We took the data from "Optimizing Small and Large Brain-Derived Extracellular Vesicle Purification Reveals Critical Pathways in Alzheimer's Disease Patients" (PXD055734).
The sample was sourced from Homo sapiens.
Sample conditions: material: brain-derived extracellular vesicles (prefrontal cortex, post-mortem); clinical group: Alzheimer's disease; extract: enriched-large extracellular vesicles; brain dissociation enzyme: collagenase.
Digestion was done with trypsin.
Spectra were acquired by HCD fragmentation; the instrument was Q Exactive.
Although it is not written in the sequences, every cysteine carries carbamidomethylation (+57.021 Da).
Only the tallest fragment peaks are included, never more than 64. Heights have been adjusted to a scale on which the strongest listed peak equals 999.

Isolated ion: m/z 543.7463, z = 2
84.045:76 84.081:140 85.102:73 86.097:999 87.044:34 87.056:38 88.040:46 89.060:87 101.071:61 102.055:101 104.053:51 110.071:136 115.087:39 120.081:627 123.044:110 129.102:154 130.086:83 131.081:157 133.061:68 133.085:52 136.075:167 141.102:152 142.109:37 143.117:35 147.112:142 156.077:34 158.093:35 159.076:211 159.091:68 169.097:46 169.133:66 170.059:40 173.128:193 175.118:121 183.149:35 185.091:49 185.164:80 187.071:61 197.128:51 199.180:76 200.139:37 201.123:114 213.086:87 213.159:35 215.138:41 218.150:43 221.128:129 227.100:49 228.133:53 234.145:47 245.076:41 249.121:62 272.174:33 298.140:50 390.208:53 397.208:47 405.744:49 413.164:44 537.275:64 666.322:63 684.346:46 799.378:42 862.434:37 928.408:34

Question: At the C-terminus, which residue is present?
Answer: R (arginine).

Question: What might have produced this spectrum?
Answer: SAEDFFTGGR
Estimated confidence: 99%

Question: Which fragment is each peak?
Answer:
84.045,immonium E-H2O
88.040,immonium D
102.055,immonium E
120.081,immonium F
131.081,a2
158.093,y1-NH3
159.076,b2
175.118,y1
390.208,y4
537.275,y5
684.346,y6
799.378,y7
928.408,y8

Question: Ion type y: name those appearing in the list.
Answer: y1, y4, y5, y6, y7 and y8.

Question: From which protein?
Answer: Sodium/iodide cotransporter (SLC5A5, Q92911), residues 43 to 52.

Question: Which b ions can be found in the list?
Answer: b2.

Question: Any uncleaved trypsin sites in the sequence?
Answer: No missed sites.